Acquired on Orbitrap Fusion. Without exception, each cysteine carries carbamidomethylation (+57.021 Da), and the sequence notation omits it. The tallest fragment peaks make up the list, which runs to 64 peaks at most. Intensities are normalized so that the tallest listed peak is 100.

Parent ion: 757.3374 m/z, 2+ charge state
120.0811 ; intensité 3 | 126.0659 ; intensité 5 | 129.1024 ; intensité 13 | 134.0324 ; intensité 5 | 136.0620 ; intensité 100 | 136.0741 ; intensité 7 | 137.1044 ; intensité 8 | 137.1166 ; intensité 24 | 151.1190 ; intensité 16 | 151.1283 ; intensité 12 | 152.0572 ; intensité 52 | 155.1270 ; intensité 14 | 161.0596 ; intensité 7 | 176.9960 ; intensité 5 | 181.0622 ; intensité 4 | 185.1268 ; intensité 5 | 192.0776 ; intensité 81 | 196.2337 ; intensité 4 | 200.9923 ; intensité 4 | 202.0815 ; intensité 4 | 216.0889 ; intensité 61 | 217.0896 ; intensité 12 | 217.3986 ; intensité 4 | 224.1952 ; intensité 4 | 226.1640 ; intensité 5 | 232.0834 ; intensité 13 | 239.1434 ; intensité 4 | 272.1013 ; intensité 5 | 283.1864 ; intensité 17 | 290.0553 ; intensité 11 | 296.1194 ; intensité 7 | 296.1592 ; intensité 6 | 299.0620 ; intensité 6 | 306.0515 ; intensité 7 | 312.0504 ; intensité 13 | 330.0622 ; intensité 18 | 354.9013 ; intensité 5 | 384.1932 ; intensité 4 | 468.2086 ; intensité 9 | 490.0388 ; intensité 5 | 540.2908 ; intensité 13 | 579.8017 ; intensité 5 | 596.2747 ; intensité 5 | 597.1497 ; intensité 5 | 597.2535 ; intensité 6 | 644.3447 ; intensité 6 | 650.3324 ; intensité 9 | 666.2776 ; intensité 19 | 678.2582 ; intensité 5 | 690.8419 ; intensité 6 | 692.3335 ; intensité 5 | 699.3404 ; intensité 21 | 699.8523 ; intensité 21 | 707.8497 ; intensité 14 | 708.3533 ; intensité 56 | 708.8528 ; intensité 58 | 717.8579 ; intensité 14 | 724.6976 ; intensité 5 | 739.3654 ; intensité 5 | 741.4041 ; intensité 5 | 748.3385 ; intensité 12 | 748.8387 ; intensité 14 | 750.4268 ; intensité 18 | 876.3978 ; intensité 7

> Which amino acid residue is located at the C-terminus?
It is lysine (K).

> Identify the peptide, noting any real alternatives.
- ER[Label:13C(6)15N(4)]GDES[Phospho]PLGAEGAK[Label:13C(6)15N(2)] (confident)

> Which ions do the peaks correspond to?
y1-H2O (137.1166), y1 (155.1270), y2 (226.1640), y3 (283.1864), b2 (296.1592), b4 (468.2086), y6 (540.2908), b5 (597.2535), b6-H3PO4 (666.2776), p-H3PO4 2+ (708.3533), p-H3PO4 2+ isotope (708.8528), p-H2O 2+ (748.3385), p-H2O 2+ isotope (748.8387), y8 (750.4268), b8-H3PO4 (876.3978)